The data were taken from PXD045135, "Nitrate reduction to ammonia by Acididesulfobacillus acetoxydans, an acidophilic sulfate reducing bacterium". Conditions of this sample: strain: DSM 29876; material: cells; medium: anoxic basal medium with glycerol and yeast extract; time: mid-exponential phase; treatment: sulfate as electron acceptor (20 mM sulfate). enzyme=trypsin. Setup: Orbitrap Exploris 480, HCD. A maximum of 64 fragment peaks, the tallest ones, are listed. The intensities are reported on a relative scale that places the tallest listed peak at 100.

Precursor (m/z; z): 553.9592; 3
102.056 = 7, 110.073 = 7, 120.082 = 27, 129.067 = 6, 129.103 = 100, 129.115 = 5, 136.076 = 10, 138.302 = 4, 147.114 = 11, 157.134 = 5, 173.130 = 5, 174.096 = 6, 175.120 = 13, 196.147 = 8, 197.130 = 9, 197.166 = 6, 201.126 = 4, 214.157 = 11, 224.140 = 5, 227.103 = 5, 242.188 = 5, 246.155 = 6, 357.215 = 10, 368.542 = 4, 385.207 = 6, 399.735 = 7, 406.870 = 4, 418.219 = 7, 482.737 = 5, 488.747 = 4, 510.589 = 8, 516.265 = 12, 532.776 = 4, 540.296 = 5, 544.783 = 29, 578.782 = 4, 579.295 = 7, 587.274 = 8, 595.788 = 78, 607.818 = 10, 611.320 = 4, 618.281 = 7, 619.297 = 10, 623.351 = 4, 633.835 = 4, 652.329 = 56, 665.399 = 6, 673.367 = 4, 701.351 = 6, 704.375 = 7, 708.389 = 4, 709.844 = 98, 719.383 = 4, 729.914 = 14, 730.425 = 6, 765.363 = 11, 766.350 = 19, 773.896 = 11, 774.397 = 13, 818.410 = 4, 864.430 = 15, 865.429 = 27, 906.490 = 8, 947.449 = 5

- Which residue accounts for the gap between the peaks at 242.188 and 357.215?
  Measured gap 115.027 versus residue mass 115.027: a match to aspartate (D).

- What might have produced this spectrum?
  LKDLPEEMFPRER
Assignment confidence: high

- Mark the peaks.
  y11++ 709.844
y9++ 595.788
y10++ 652.329
immonium F 120.082
y12++ iso1 774.397
y1 175.120
y12+++ 516.265
y12++ 773.896
b3 357.215
y9-NH3++ 587.274
immonium E 102.056
y6++ 418.219
immonium R 129.115
y7-NH3 947.449
b2 242.188
int PE 227.103
y4-NH3 540.296
y7++ 482.737
y6-NH3 818.410